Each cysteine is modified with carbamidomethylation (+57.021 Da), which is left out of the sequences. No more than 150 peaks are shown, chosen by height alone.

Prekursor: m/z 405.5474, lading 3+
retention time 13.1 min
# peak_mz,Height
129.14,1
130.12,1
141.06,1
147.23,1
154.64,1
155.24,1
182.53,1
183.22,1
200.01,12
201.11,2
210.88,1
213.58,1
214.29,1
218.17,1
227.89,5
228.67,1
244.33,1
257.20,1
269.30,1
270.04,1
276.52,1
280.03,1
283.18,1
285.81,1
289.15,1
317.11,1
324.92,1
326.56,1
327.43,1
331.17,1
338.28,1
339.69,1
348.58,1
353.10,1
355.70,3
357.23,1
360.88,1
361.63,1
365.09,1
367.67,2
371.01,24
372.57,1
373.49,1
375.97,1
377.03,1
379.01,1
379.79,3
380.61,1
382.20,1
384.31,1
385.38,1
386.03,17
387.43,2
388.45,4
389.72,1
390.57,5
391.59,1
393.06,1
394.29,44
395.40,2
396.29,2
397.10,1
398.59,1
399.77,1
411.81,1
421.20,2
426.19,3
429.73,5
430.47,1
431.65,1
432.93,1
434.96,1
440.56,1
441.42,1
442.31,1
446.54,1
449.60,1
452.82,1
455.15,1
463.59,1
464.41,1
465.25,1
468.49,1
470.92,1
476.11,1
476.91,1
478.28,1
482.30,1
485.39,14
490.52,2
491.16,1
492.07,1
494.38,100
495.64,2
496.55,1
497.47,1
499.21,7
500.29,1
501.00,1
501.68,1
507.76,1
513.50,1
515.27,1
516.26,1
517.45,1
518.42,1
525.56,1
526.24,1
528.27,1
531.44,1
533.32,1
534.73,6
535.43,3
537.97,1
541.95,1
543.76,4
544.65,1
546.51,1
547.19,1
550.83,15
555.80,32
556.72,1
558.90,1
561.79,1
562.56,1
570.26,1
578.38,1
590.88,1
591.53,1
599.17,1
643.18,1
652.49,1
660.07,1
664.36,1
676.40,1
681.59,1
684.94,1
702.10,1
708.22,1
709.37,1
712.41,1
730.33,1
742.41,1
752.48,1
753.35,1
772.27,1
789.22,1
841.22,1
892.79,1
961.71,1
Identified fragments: y4 (426.19), y7++ (429.73), y8++ (494.38), y9++ (550.83), y9+++ (367.67), b2 (227.89), b8++ (499.21), b9++ (534.73), b6-H2O++ (386.03), a2 or y2-H2O (200.01), y8-H2O++ or a4 (485.39)
First choice: NIERFEHAAK (confidence 0.99)
Mods: none
Calculated mass: 1213.6204 Da
Bonds covered: 6 of 9
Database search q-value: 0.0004
Source protein: Adenylosuccinate lyase (C8U37_11340, A0A2T5IIG7)
Residues: 164-173
Observed mass: 1213.620 Da
Order not fixed by the main ion series: R4-E6, H7-A8

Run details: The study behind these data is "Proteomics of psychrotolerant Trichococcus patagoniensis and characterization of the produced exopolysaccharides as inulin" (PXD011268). Sample: Trichococcus patagoniensis. The sample: strain: DSM 18806T; material: cells; treatment: growth at 30 °C; extract: French press lysate, in-gel tryptic digest; fraction: gel slice b. The proteins were cleaved with trypsin. Setup: LTQ Orbitrap, CID. Fragment tolerance: 0.5 m/z.